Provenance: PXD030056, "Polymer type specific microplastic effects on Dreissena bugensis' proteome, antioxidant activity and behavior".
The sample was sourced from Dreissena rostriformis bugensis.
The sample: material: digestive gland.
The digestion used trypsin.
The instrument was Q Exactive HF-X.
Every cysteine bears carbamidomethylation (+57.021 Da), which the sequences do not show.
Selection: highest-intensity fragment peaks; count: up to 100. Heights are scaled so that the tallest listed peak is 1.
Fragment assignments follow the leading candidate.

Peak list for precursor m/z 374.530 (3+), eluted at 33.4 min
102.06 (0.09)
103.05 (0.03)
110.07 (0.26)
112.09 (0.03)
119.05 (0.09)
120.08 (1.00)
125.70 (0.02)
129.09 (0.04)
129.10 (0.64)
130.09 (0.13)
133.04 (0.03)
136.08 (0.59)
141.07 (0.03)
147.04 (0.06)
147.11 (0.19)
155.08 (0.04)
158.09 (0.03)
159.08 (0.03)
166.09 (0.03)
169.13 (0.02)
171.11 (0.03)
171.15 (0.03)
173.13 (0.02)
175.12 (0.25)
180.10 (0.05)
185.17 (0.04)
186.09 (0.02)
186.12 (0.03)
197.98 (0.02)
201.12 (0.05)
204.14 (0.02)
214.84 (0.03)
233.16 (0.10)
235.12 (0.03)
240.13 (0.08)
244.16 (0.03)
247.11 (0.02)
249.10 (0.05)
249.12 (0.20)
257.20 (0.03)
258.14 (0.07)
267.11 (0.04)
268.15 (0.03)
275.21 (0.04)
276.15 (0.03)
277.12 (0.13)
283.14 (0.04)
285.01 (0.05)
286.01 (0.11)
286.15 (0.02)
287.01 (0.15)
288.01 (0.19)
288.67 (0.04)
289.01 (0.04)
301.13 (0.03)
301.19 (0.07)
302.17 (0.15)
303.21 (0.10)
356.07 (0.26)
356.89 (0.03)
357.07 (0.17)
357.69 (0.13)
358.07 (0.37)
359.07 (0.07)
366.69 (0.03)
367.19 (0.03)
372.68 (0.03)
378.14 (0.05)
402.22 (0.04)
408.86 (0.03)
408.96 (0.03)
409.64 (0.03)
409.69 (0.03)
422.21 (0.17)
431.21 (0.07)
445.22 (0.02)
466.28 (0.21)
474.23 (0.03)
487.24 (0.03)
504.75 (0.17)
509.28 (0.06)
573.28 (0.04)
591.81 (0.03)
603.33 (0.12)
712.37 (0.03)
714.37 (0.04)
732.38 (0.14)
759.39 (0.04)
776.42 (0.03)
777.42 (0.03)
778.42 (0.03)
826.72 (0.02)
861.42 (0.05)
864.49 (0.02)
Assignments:
| m/z | ion |
|---|---|
| 175.12 | y1 |
| 303.21 | y2 |
| 466.28 | y3 |
| 603.33 | y4 |
| 302.17 | y4(2+) |
| 732.38 | y5 |
| 366.69 | y5(2+) |
| 861.42 | y6 |
| 431.21 | y6(2+) |
| 504.75 | y7(2+) |
| 474.23 | b7(2+) |
| 158.09 | y1-NH3 |
| 714.37 | y5-H2O |
| 357.69 | y5-H2O(2+) |
| 422.21 | y6-H2O(2+) |
| 233.16 | a2 |
| 249.10 | int. EH-H2O |
| 249.12 | int. FE-CO |
| 267.11 | int. EH |
| 277.12 | int. FE |
| 301.13 | int. HY |
| 102.06 | immonium E |
| 110.07 | immonium H |
| 112.09 | immonium R-NH3 |
| 120.08 | immonium F |
| 136.08 | immonium Y |
Peptide call: LFEEHYKR, secure, 99%
Modifications: none
Chemical formula: C52H76N14O14
Theoretical neutral mass: 1120.5665 Da
Explained intensity: 49%
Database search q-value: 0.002
Source protein: Glutathione S-transferase (DPMN_004069, A0A9D4RVK1)
Residues: 184-191
Observed mass: 1120.568 Da
Cleavage: one end was not made by the enzyme